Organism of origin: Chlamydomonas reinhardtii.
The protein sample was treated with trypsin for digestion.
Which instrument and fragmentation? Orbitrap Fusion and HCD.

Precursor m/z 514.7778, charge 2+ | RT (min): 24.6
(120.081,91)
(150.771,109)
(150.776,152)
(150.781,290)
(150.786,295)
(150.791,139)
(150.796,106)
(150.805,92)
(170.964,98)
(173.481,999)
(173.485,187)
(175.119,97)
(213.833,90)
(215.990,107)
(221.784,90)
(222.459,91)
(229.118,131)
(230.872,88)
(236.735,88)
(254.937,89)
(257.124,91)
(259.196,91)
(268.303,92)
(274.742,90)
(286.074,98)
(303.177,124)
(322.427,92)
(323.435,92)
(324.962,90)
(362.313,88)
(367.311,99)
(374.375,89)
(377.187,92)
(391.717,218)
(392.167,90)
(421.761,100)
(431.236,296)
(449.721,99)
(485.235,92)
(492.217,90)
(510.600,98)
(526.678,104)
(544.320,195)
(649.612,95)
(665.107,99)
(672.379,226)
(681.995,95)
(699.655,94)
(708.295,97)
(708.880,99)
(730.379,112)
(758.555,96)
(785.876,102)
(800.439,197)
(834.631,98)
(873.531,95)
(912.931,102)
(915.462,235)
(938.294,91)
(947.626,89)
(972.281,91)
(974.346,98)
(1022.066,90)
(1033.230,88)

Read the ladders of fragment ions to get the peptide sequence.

The precursor ion (m/z 514.7778, charge 2+) has a neutral mass of 1027.541 Da.

y series | from C-terminus | start H2O + H+ (19.018):
y1 175.119: +156.101 = R
y2 303.177: +128.058 = Q
y3 431.236: +128.059 = Q
y4 544.320: +113.084 = L/I
y5 672.379: +128.059 = Q
y6 800.439: +128.060 = Q
y7 915.462: +115.023 = D
Intact peptide (MH+) less the final y ion: 113.09 = L/I

Take a proton (1.007) as the start and read the b series from the N-terminus:
b2 229.118: +228.111 = a gap that may be D + L/I, or E + V, or M + P (this step gives no order)
b4 485.235: +256.117 = a mass that would fit Q + Q

Sequence matched: LDQQLQQR (theoretical mass 1027.541 Da). The steps do not tell L from I, so the letters chosen there are not shown by the ladders.

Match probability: 0.99
Fragment ions: 175.119 [y_1+], 229.118 [b_2+], 303.177 [y_2+], 431.236 [y_3+], 449.721 [y_7-NH3++], 485.235 [b_4+], 544.320 [y_4+], 672.379 [y_5+], 800.439 [y_6+], 915.462 [y_7+]